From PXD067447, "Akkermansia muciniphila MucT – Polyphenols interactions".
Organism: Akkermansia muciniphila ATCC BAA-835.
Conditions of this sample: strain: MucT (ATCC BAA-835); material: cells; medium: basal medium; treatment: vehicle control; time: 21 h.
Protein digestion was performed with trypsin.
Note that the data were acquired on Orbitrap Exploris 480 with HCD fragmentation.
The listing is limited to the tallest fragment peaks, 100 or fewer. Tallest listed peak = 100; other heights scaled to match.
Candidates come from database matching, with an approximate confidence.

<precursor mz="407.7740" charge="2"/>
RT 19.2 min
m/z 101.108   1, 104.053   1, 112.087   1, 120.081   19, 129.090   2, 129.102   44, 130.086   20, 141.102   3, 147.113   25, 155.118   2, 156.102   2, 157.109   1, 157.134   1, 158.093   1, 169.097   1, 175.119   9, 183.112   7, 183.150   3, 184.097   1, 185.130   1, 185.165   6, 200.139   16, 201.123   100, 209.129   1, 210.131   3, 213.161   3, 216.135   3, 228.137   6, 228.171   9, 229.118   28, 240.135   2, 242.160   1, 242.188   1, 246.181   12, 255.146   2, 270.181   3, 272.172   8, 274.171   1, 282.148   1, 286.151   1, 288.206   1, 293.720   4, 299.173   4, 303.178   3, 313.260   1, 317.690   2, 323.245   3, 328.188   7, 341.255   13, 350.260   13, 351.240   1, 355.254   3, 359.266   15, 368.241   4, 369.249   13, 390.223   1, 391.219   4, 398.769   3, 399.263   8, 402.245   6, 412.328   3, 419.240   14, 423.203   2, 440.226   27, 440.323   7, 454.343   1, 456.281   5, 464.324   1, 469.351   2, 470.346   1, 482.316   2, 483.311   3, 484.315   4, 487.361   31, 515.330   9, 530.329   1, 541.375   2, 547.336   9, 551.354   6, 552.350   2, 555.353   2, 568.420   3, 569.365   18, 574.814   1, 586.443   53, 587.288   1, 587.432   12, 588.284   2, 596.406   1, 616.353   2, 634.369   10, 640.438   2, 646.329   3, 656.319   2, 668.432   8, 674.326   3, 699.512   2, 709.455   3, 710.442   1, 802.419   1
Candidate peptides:
1) DLVKLVK	0.99
Chemical formula: C38H71N9O10 | Calculated monoisotopic mass: 813.5324 Da | Error: +1.3 ppm | Matched intensity: 54% | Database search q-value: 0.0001 | From protein: Ribosome-recycling factor (frr, B2UKL9) | Residues: 115-121 | Species: Akkermansia muciniphila
Peak identities:
m/z 101.108: Imm-K
m/z 129.102: y_1-H2O
m/z 130.086: y_1-NH3
m/z 147.113: y_1
m/z 185.165: LV-CO internal
m/z 201.123: a_2
m/z 213.161: LV internal
m/z 228.171: y_2-H2O
m/z 229.118: b_2
m/z 242.188: KL internal
m/z 246.181: y_2
m/z 293.720: y_5^2
m/z 328.188: b_3
m/z 341.255: y_3-H2O
m/z 350.260: y_6^2
m/z 359.266: y_3
m/z 398.769: p-H2O^2
m/z 399.263: p-NH3^2
m/z 440.323: VKLV internal
m/z 456.281: b_4
m/z 469.351: y_4-H2O
m/z 487.361: y_4
m/z 551.354: b_5-H2O
m/z 569.365: b_5
m/z 640.438: a_6
m/z 668.432: b_6
m/z 699.512: y_6
Probable co-eluting peptide: RAPDFSKFPR [z=3] - y_1 175.119, y_2 272.172, y_3 419.240, b_4 440.226, y_4 547.336, y_5 634.369, b_6 674.326, b_7 802.419